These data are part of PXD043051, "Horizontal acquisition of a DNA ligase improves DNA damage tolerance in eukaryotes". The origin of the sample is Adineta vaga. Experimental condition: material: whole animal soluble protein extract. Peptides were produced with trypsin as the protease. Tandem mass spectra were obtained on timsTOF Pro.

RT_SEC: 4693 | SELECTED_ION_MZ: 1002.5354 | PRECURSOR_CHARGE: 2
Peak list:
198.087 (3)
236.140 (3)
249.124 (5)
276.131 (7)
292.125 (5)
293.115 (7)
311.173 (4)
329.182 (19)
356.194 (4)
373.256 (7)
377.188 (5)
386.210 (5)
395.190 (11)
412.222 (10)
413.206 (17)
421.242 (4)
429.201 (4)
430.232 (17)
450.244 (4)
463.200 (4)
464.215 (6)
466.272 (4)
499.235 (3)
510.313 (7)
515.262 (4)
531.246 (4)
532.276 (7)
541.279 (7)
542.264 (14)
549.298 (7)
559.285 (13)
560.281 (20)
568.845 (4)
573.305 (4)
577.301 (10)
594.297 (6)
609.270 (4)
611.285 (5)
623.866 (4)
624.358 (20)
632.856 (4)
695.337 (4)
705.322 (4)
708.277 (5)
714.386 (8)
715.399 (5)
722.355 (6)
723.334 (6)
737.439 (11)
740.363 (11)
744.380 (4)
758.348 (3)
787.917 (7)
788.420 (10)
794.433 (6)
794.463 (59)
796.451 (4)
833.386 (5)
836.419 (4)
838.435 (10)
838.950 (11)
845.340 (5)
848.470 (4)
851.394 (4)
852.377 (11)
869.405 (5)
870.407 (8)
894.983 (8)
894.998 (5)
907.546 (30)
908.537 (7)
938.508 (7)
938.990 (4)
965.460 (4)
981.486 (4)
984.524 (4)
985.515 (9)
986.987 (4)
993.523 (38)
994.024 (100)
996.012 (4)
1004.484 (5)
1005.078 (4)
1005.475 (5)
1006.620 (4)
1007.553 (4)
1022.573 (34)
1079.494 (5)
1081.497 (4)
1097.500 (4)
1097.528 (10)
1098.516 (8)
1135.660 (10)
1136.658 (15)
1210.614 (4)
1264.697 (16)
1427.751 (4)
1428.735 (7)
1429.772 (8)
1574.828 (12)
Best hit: QSLTFYELDLGLNHVVR
Assignment confidence: 99%
Modifications: none
Calculated mass: 2003.0476 Da
Precursor error: +4.3 ppm
Intensity explained: 66%
Stretches of unproven order: V15-R17
Assigned peaks:
| m/z | ion |
|---|---|
| 373.256 | y3 |
| 510.313 | y4 |
| 624.358 | y5 |
| 737.439 | y6 |
| 794.463 | y7 |
| 907.546 | y8 |
| 1022.573 | y9 |
| 1135.660 | y10 |
| 1264.697 | y11 |
| 632.856 | y11^2+ |
| 1427.751 | y12 |
| 714.386 | y12^2+ |
| 1574.828 | y13 |
| 787.917 | y13^2+ |
| 838.435 | y14^2+ |
| 894.983 | y15^2+ |
| 938.508 | y16^2+ |
| 329.182 | b3 |
| 430.232 | b4 |
| 577.301 | b5 |
| 740.363 | b6 |
| 869.405 | b7 |
| 1097.528 | b9 |
| 1210.614 | b10 |
| 198.087 | b2-H2O |
| 311.173 | b3-H2O |
| 412.222 | b4-H2O |
| 413.206 | b4-NH3 |
| 559.285 | b5-H2O |
| 560.281 | b5-NH3 |
| 722.355 | b6-H2O |
| 723.334 | b6-NH3 |
| 851.394 | b7-H2O |
| 852.377 | b7-NH3 |
| 965.460 | b8-NH3 |
| 1079.494 | b9-H2O |
| 993.523 | prec-H2O^2+ |
| 994.024 | prec-NH3^2+ |
| 249.124 | int(TF) |
| 293.115 | int(YE) |
| 450.244 | int(NHVV) |
| 788.420 | y13^2+ M+1 |